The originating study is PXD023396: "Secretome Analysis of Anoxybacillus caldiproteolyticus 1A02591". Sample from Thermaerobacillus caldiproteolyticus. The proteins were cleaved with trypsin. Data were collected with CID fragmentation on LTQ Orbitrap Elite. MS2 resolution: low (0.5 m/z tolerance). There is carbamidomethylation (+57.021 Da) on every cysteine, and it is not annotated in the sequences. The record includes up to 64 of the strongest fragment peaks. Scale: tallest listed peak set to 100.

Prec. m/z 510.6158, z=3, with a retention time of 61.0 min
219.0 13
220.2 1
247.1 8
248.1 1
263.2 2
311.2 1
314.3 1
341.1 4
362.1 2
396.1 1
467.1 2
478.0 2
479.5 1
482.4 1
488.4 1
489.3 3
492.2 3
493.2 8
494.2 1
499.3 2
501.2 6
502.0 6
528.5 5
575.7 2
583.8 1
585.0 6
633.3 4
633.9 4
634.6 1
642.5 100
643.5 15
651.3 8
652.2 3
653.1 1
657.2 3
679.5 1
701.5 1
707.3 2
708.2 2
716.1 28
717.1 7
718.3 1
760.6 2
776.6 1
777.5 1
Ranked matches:
#1 VFDLTHVNDKITK, probability 99%
Molecular formula: C69H112N18O21
Calculated mass: 1528.8249 Da
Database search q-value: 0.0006
Source protein: Kynurenine formamidase (HNR31_000105, A0A7W0BWW4)
Precursor neutral mass: 1528.826 Da
Residues the ladder does not order: T5-D9, K10-K13
Peaks accounted for: 219.0: a2; 247.1: b2; 362.1: b3; 489.3: y4; 528.5: y9^2; 585.0: y10^2; 642.5: y11^2; 716.1: y12^2